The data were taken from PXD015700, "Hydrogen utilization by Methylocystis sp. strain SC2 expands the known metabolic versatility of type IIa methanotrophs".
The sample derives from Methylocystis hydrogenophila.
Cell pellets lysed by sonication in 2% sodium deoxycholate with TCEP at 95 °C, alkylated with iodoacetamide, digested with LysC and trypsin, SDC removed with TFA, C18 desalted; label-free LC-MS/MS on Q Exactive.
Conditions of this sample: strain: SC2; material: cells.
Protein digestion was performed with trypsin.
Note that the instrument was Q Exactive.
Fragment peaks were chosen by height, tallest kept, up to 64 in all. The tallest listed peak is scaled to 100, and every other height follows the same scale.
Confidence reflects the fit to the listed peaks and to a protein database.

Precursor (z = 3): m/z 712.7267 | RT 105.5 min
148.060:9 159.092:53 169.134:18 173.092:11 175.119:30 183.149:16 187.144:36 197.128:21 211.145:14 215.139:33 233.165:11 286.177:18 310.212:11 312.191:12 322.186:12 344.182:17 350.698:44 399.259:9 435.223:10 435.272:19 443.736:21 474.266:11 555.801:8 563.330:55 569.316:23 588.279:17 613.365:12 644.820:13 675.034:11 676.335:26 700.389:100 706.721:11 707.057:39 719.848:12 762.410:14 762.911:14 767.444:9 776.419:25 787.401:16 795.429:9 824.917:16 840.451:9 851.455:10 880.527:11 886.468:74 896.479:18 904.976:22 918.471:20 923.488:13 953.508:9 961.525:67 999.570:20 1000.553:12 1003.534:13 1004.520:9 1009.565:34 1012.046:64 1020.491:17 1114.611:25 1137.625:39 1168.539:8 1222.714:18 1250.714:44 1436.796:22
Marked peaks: y1 at 175.12, y2 at 322.19, y3 at 435.27, y4 at 563.33, y5 at 700.39, y5^2 at 350.70, y6 at 886.47, y6^2 at 443.74, y12^2 at 762.41, y13^2 at 840.45, y14^2 at 904.98, y15^2 at 961.53, y16^2 at 1012.05, y16^3 at 675.03, b2 at 215.14, b5 at 613.37, b7 at 767.44, b8 at 880.53, b9 at 1009.57, b10 at 1137.63, b10^2 at 569.32, b11 at 1250.71, b12 at 1436.80, b14^2 at 851.46, y6-NH3^2 at 435.22, y8-NH3^2 at 555.80, y14-NH3^2 at 896.48, y16-NH3^2 at 1003.53, b2-H2O at 197.13, b3-H2O at 310.21, a2 at 187.14, a11 at 1222.71, prec-H2O^3 at 706.72, prec-NH3^3 at 707.06, int TLE at 344.18, immonium W at 159.09, y12^2 isotope at 762.91
Hits: {"LTLERPGIEQLWHQLFR": 0.99}
Mass error: -2.7 ppm; Share of listed intensity explained: 73%; Bond coverage: 15 of 16